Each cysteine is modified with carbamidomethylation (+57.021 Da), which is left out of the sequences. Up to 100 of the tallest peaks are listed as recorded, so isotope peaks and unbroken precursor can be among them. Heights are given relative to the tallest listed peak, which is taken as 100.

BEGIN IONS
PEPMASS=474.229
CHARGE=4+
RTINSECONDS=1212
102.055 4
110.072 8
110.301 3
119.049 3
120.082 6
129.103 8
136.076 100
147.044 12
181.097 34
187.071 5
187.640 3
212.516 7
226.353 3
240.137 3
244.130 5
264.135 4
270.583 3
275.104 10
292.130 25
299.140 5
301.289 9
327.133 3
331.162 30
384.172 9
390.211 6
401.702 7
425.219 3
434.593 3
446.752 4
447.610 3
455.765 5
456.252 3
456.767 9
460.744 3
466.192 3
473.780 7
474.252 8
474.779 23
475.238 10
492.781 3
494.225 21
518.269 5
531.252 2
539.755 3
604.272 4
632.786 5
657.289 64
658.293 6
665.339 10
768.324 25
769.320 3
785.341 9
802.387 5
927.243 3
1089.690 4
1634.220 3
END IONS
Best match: QKQGSTGEEFHFQTGGR (0.90)
Calculated monoisotopic mass: 1892.8765 Da
Explained intensity: 13%
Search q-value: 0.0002
Protein match: Fibroblast growth factor-binding protein 2 (FGFBP2, Q9BYJ0)
Location: 24-40
Taxon: Homo sapiens
Measured neutral mass: 1892.887 Da
Stretches of unproven order: Q1-T6, E9-F10, T14-R17
Identified fragments:
- 390.21: y4+
- 518.27: y5+
- 665.34: y6+
- 802.39: y7+
- 401.70: y7++
- 539.76: y9++
- 604.27: y10++
- 632.79: y11++
- 531.25: y9-NH3++
- 240.14: b2-NH3+
- 425.22: b4-NH3+
- 102.06: immonium E
- 110.07: immonium H
- 120.08: immonium F

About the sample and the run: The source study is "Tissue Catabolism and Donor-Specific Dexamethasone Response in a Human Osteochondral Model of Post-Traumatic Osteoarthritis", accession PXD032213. Species sampled: Homo sapiens. Recorded for this sample: material: articular cartilage; clinical group: normal (Collins grade 0-1); treatment: no treatment; time: 21 days culture; medium: low-glucose phenol red-free DMEM. Proteolysis was carried out with trypsin. The instrument was Q Exactive HF-X, and the fragmentation method was HCD.